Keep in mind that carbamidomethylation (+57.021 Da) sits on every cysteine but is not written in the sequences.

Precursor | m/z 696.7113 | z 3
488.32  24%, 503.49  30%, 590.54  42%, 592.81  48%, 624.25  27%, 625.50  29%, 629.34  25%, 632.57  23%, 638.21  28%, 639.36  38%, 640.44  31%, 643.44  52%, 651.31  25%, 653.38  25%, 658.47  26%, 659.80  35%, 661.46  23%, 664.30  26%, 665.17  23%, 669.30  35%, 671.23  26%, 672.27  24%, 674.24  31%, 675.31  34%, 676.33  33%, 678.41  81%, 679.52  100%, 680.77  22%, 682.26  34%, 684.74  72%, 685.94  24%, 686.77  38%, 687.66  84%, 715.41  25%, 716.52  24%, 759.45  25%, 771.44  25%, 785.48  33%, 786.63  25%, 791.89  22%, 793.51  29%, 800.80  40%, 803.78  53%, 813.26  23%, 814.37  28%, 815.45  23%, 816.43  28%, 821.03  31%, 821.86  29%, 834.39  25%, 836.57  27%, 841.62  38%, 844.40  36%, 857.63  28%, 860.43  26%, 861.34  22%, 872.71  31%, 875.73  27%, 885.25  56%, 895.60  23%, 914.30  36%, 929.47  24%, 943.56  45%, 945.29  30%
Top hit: TTPSVVAFTPSGEVLVGEVAK, probability 70%
Observed mass: 2087.112 Da
Peak annotations:
  715.41 y7
  814.37 y8
  943.56 y9
  592.81 y12²⁺
  643.44 y13²⁺
  687.66 b14²⁺

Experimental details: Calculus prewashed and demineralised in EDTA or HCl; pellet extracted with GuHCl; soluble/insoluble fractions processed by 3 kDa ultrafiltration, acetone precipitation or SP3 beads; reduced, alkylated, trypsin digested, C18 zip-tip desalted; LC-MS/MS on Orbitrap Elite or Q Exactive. Conditions of this sample: organism: Homo sapiens; material: ancient dental calculus. The proteins underwent trypsin digestion. Fragment masses are of low resolution, good to about 0.5 m/z.